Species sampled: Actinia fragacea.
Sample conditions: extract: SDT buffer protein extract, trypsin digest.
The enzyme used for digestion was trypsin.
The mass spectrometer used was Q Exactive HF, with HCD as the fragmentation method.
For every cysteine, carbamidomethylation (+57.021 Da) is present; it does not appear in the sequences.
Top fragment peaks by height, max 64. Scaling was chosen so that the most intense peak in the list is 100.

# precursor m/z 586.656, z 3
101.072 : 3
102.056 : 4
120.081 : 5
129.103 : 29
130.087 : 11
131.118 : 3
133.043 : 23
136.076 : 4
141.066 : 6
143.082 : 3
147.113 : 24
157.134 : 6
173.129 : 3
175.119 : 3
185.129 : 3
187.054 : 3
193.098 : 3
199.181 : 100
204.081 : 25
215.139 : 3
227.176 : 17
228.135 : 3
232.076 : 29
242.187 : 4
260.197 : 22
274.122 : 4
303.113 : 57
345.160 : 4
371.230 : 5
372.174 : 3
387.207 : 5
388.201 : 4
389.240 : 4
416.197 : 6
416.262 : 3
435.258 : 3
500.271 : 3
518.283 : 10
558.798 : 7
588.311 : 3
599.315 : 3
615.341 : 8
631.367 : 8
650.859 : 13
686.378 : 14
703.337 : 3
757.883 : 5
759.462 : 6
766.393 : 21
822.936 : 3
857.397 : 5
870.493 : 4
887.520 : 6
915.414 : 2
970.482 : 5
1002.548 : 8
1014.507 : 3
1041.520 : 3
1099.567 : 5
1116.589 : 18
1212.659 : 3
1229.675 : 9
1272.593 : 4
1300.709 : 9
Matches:
1. IICAALNDQKIEEIK	0.99
Modified residues: only the fixed ones | Elemental formula: C76H132N20O25S | Monoisotopic mass: 1756.9393 Da | Intensity explained: 89% | Bonds covered: 14 of 14 | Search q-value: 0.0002 | Observed mass: 1756.946 Da | Stretches of unproven order: none
Explained peaks: 101.072 Q immonium; 102.056 E immonium; 129.103 y1-H2O; 130.087 y1-NH3; 133.043 C(cam) immonium; 143.082 internal-AA; 147.113 y1; 157.134 internal-AL-CO; 185.129 internal-AL; 199.181 a2; 204.081 internal-CA-CO; 227.176 b2; 228.135 internal-LN; 232.076 internal-CA; 242.187 y2-H2O; 260.197 y2; 274.122 internal-IC; 303.113 internal-CAA; 345.160 internal-ICA; 371.230 y3-H2O; 372.174 internal-IEE; 387.207 b3; 389.240 y3; 416.197 internal-ICAA; 435.258 y7-H2O++; 500.271 y4-H2O; 518.283 y4; 558.798 y9++; 615.341 y10++; 631.367 y5; 650.859 y11++; 686.378 y12++; 757.883 y13-NH3++; 759.462 y6; 766.393 y13++; 822.936 y14++; 870.493 y7-NH3; 887.520 y7; 1002.548 y8; 1099.567 y9-NH3; 1116.589 y9; 1212.659 y10-NH3; 1229.675 y10; 1300.709 y11